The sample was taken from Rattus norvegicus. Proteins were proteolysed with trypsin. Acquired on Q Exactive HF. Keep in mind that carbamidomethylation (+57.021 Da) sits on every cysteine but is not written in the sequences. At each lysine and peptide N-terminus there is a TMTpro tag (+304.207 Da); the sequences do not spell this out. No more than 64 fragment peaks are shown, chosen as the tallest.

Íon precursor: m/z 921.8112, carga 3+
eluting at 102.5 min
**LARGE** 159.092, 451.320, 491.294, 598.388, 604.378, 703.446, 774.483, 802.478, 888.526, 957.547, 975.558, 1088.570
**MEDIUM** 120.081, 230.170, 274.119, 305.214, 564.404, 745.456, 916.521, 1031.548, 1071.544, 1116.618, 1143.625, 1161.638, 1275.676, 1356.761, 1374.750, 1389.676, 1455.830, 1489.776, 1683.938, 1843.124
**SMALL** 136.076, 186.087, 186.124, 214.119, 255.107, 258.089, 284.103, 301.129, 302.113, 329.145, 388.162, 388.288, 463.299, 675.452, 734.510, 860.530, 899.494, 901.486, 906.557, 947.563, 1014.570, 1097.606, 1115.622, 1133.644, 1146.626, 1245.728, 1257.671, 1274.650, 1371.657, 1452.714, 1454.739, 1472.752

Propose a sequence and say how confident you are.
WLVANSWNVDWGDNGFFK (confident)

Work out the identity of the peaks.
  120.081 imm. F
  159.092 imm. W
  186.087 AN internal
  186.124 NV-CO internal
  214.119 NV internal
  274.119 SW internal
  301.129 WN internal
  302.113 DW internal
  305.214 whole tag
  329.145 NVD internal
  388.162 NSW internal
  451.320 y1
  463.299 a1
  491.294 b1
  598.388 y2
  604.378 b2
  675.452 a3
  703.446 b3
  745.456 y3
  774.483 b4
  802.478 y4
  860.530 a5
  888.526 b5
  899.494 y5-NH3
  916.521 y5
  947.563 a6
  957.547 b6-H2O
  975.558 b6
  1031.548 y6
  1071.544 y7-NH3
  1088.570 y7
  1133.644 a7
  1143.625 b7-H2O
  1161.638 b7
  1257.671 b8-H2O
  1274.650 y8
  1275.676 b8
  1371.657 y9-H2O
  1374.750 b9
  1389.676 y9
  1472.752 b10-NH3
  1489.776 b10

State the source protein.
Cathepsin B (Ctsb, P00787), residues 294 to 311.